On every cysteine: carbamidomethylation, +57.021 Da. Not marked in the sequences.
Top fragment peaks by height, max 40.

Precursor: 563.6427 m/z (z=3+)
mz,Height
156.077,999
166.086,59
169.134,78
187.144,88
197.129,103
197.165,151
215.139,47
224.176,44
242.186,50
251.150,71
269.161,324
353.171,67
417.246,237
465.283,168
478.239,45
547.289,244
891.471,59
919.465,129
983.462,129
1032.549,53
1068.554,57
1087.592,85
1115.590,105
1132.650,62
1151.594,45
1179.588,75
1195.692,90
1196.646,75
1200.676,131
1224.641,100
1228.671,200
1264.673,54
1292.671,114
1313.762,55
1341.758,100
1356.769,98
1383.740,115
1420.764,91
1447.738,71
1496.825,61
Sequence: KIGGPEERM[Oxidation]PIPVIH - 90%
Chemical formula: C75H125N21O21S
Theoretical neutral mass: 1687.9080 Da
Backbone bonds with an ion: 4 of 14
Protein match: Probable fumarate hydratase, mitochondrial (fum-1, O17214)
Residues: 71-85
Taxon: Caenorhabditis elegans
Observed mass: 1687.906 Da
Peptide ends: one end was not made by the enzyme
Order not fixed by the main ion series: K1-I2, G3-I11, P12-V13
Matched peaks: y(1) at 156.08 | b(2)-H2O at 224.18 | b(2) at 242.19 | y(2)-H2O at 251.15 | y(2) at 269.16 | y(4) at 465.28 | a(11) at 1196.65 | b(11) at 1224.64 | b(13)-CH4SO at 1356.77 | y(13)-CH4SO at 1383.74 | b(13) at 1420.76 | y(13) at 1447.74 | y(14)-CH4SO at 1496.83

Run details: The biological material was derived from Caenorhabditis elegans. Meiotic nuclei isolated from young adults; anti-HA immunoprecipitation of SYP-4::HA, SDS-PAGE, in-gel trypsin or chymotrypsin digestion; nanoLC C18 (HSS T3) coupled to Orbitrap Fusion Lumos, positive mode, data-dependent MS/MS; Mascot search with phospho (STY). Experimental condition: strain: syp-4::ha(ie29); gfp::cosa-1(meIs8); genotype: HA-tagged SYP-4, GFP-tagged COSA-1; material: meiotic nuclei from germline; time: young adult (48 hours after L1); medium: peptone-enriched nematode growth medium with E. coli OP50; treatment: bait: anti-HA antibody (SYP-4::HA); extract: anti-HA immunoprecipitation, in-gel digestion. Protease for the digest: chymotrypsin.